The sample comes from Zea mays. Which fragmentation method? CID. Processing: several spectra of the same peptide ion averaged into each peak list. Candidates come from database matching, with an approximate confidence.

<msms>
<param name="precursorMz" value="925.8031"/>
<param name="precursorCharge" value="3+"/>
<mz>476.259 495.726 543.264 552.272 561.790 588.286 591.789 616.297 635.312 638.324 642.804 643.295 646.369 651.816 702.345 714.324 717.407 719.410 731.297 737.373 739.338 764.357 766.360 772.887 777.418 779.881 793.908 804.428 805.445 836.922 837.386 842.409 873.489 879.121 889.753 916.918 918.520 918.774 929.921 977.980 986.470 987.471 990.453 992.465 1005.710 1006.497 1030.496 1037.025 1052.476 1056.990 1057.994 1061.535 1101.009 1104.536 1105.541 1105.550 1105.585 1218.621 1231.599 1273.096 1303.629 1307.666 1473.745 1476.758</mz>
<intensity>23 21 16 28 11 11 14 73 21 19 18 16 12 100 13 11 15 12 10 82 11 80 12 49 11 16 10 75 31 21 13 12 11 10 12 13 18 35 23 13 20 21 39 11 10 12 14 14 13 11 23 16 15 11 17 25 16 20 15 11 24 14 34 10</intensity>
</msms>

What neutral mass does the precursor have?
First m/z − 1.00728, then × 3: 2774.387 Da.

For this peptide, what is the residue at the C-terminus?
Lysine, symbol K.

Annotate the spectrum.
y4 476.259, y6 646.369, y7 717.407, y8 804.428, y11 1218.621, y14 1473.745, y14(2+) 737.373, y15(2+) 772.887, y16(2+) 836.922, y19(2+) 1006.497, b6 635.312, b7 764.357, b9 990.453, b9(2+) 495.726, b10(2+) 552.272, b11 1231.599, b11(2+) 616.297, b12(2+) 651.816, b17(2+) 929.921, b18(2+) 986.470, b21(2+) 1101.009, y24-NH3(2+) 1273.096, b10-H2O(2+) 543.264, b12-H2O(2+) 642.804, b12-NH3(2+) 643.295, b18-NH3(2+) 977.980, b20-NH3(2+) 1056.990, y8+i 805.445

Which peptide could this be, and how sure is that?
NVHGQVEPEIQAPASDWLSAAVSLEK, 0.99